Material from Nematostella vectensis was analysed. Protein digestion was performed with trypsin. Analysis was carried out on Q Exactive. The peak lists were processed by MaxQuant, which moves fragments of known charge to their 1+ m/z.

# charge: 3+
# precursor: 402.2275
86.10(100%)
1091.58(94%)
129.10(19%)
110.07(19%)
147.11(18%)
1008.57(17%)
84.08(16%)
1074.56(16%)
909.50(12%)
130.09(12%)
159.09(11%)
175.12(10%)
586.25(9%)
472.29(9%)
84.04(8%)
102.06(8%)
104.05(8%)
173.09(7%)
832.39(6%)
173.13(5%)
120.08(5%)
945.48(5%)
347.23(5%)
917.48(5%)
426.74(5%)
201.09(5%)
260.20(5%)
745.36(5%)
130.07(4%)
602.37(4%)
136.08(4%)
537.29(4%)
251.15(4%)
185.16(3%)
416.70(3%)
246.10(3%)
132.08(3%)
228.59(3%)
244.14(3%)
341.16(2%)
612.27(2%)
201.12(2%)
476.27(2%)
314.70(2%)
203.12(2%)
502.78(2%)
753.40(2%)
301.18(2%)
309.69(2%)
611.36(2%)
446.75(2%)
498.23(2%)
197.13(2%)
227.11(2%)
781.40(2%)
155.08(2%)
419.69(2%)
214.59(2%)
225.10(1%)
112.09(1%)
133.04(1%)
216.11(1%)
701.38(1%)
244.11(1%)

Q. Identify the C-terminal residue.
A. Lysine, K.

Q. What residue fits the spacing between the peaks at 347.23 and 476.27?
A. The separation is 129.04, consistent with glutamate (E) at residue mass 129.04.

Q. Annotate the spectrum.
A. 147.11 y1 | 260.20 y2 | 347.23 y3 | 476.27 y4 | 701.38 y6 | 502.78 y8^2 | 1091.58 y9 | 201.12 b2 | 301.18 b5^2 | 945.48 b8 | 129.10 y1-18 | 130.09 y1-17 | 1074.56 y9-17 | 537.29 y9-18^2 | 173.13 a2 | 917.48 a8 | 244.14 int(SR) | 84.04 immonium E-18 | 84.08 immonium K-17 | 86.10 immonium L/I | 102.06 immonium E | 112.09 immonium R-17 | 120.08 immonium F

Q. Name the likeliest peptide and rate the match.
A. ISRFPQESLK [confident, 99%]

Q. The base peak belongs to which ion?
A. Ion immonium L/I is the peak at m/z 86.10: the immonium ion of leucine or isoleucine.

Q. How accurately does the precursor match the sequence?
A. The m/z should be 402.2277 in theory, so the error is -0.4 ppm.

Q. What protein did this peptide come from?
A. Uncharacterized protein (NEMVEDRAFT_v1g175175, A7SWZ6), residues 226 to 235.